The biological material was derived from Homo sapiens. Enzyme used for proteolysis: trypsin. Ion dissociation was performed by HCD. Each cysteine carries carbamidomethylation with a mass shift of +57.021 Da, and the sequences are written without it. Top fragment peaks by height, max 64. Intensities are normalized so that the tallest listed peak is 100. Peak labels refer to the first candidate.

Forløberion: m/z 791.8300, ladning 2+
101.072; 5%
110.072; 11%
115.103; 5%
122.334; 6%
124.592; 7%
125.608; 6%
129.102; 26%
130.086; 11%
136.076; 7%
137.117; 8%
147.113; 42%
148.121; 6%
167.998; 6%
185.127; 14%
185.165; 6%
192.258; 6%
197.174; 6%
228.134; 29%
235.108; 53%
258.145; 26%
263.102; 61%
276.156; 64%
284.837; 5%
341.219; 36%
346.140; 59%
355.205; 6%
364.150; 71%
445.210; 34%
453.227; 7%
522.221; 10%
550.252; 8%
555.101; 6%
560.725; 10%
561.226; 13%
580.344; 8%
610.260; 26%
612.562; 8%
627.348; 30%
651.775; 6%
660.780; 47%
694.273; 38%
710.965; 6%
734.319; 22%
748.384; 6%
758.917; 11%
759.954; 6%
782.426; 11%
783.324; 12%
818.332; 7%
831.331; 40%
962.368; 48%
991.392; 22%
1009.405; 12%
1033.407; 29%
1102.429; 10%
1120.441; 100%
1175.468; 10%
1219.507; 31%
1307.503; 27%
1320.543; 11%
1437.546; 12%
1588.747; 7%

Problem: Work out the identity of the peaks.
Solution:
  147.11 y1 +K
  276.16 y2 +Q[+0.9840]
  522.22 y4 +MD
  694.27 y6 +GD
  831.33 y7 +H
  962.37 y8 +M
  1033.41 y9 +A
  1120.44 y10 +S
  560.73 y10(2+)
  1219.51 y11 +V
  610.26 y11(2+)
  1320.54 y12 +T
  660.78 y12(2+)
  734.32 y13(2+) +F
  263.10 b2 +DF
  364.15 b3 +T
  550.25 b5 +VS
  1307.50 b12
  129.10 y1-18
  130.09 y1-17
  258.15 y2-18
  1102.43 y10-18
  651.78 y12-18(2+)
  346.14 b3-18
  445.21 b4-18
  235.11 a2
  783.32 parent-17(2+)
  110.07 imm(H)
  561.23 y10(2+) iso1

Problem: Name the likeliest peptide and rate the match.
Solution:
1. DFTVSAMHGDMDQ[+0.9840]K, 99%

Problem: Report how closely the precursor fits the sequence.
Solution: Calculation gives m/z 791.8292, hence an error of +0.9 ppm.

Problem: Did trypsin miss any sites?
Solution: Missed cleavages: none.

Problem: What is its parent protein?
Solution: Eukaryotic initiation factor 4A-I (EIF4A1, P60842), residues 296 to 309.